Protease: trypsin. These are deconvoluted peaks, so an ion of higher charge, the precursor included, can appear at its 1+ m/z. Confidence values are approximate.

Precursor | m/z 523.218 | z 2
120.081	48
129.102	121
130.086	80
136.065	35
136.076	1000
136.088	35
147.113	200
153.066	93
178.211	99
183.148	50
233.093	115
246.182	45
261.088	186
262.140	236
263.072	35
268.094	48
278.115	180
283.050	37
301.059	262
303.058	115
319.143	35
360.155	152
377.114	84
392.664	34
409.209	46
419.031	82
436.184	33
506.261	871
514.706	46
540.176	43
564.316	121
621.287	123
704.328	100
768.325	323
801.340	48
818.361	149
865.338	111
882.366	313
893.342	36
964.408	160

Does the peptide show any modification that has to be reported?
Yes, list oxidation on M3.

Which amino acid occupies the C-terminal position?
It is lysine (K).

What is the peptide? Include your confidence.
YNM[Oxidation]DPFDK - 99%

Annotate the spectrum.
136.076: immonium Y; 506.261: y4; 768.325: y6; 882.366: y7; 262.140: y2; 147.113: y1; 261.088: b2-17; 278.115: b2; 360.155: DPF internal; 621.287: y5; 129.102: y1-18; 865.338: y7-17; 704.328: y6-64; 377.114: NM[Oxidation]D internal; 130.086: y1-17; 120.081: immonium F; 409.209: y3; 514.706: precursor-17^2; 540.176: b4; 263.072: M[Oxidation]D internal

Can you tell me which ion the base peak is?
Peak at m/z 136.076, assigned immonium Y: the immonium ion of tyrosine.

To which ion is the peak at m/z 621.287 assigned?
The ion at m/z 621.287 is y5, corresponding to the last 5 residues (DPFDK), charge 1+.

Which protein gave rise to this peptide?
ATP-binding cassette subfamily C member 4 (LOC118272618, A0A9R0DLH3, Spodoptera frugiperda), residues 1203 to 1210; number of other genes with the same peptide: 7.